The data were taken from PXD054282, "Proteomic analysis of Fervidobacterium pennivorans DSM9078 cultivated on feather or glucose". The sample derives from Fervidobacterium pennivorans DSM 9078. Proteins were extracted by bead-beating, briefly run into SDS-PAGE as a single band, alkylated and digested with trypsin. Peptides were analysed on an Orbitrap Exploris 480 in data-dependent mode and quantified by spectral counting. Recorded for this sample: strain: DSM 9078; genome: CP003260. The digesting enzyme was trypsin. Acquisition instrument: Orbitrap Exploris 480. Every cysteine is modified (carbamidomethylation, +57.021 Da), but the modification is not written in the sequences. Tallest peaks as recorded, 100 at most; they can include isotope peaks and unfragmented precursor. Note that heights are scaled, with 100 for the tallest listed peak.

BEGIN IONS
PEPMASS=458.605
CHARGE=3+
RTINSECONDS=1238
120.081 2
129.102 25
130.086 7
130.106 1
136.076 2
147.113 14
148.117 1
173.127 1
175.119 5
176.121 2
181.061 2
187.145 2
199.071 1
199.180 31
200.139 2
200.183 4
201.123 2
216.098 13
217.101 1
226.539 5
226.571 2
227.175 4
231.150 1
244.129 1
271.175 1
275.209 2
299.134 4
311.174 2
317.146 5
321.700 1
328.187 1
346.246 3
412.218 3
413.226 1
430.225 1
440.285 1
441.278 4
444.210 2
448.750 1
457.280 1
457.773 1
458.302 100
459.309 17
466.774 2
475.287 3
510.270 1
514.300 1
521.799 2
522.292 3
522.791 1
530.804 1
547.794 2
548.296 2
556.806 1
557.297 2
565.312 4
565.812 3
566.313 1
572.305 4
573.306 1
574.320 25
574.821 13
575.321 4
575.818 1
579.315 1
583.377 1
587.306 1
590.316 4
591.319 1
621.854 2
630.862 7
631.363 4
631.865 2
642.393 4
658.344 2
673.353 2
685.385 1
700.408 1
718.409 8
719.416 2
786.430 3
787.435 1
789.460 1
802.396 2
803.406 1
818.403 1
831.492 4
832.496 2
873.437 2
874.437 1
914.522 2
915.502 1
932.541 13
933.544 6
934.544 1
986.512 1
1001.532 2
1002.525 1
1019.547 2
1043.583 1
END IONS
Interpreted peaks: 147.113 = y1 +K | 275.209 = y2 +K | 346.246 = y3 +A | 475.287 = y4 +E | 590.316 = y5 +D | 718.409 = y6 +K | 831.492 = y7 +I | 932.541 = y8 +T | 466.774 = y8²⁺ | 530.804 = y9²⁺ +Q | 574.320 = y10²⁺ +S | 630.862 = y11²⁺ +I | 227.175 = b2 +LI | 129.102 = y1-H2O | 130.086 = y1-NH3 | 457.280 = y4-H2O | 572.305 = y5-H2O | 521.799 = y9-H2O²⁺ | 522.292 = y9-NH3²⁺ | 565.312 = y10-H2O²⁺ | 621.854 = y11-H2O²⁺ | 199.180 = a2 | 173.127 = int(IS-CO) | 200.139 = int(AK) | 201.123 = int(IS) | 216.098 = int(SQ) | 244.129 = int(KD) | 299.134 = int(SQT-H2O) | 317.146 = int(SQT) | 444.210 = int(KDEA) | 130.106 = y1-H2O+i | 148.117 = y1+i | 200.183 = a2+i | 217.101 = int(SQ)+i | 522.791 = y9-NH3²⁺+i | 565.812 = y10-H2O²⁺+i | 566.313 = y10-H2O²⁺+2i | 573.306 = y5-H2O+i | 574.821 = y10²⁺+i | 575.321 = y10²⁺+2i | 575.818 = y10²⁺+3i | 591.319 = y5+i | 631.363 = y11²⁺+i | 631.865 = y11²⁺+2i | 719.416 = y6+i | 832.496 = y7+i | 933.544 = y8+i | 934.544 = y8+2i
Candidate sequences:
1. LISQTIKDEAKK (secure)
Chemical formula: C60H108N16O20
Theoretical neutral mass: 1372.7926 Da
Bond coverage: 11 of 11
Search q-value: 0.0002
Protein: Phosphate acyltransferase (plsX, H9UCB5)
Residues the ladder does not order: none